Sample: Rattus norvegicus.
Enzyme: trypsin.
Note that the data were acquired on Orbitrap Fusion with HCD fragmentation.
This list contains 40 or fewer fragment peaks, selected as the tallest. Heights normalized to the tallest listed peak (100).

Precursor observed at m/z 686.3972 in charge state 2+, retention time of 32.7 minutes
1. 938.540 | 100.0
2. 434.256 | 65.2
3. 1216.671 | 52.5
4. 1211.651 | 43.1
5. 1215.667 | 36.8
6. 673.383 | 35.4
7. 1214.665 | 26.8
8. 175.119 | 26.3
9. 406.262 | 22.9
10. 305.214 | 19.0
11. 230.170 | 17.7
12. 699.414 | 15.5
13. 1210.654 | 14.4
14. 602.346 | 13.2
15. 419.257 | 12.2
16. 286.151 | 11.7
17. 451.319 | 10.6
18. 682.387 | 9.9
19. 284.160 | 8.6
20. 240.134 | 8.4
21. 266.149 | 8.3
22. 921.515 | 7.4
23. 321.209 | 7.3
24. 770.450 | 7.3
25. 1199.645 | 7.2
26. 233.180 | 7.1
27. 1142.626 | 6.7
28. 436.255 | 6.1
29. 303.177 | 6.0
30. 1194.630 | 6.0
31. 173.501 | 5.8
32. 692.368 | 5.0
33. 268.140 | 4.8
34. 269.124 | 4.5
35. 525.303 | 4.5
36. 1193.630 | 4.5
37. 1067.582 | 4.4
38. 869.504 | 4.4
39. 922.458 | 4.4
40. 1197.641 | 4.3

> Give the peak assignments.
y1 at 175.119, y2 at 303.177, y6 at 699.414, y9 at 938.540, b1 at 434.256, b3 at 602.346, b4 at 673.383, b6 at 869.504, y2-NH3 at 286.151, y6-NH3 at 682.387, y9-NH3 at 921.515, a1 at 406.262, internal-PAA at 240.134, internal-PVS-H2O at 266.149, internal-PVS at 284.160, internal-PAAPV at 436.255, internal-PVSIQ at 525.303, tag ion at 305.214

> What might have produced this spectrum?
[TMTpro]-EPAAPVSIQR - confident

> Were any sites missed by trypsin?
There are none.

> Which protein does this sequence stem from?
LIM and SH3 domain protein 1 (Lasp1, Q99MZ8), residues 190 to 199.

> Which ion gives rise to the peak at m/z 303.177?
Peak at m/z 303.177, assigned y2: the last 2 residues (QR), charge 1+.

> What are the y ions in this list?
y1, y2, y6 and y9.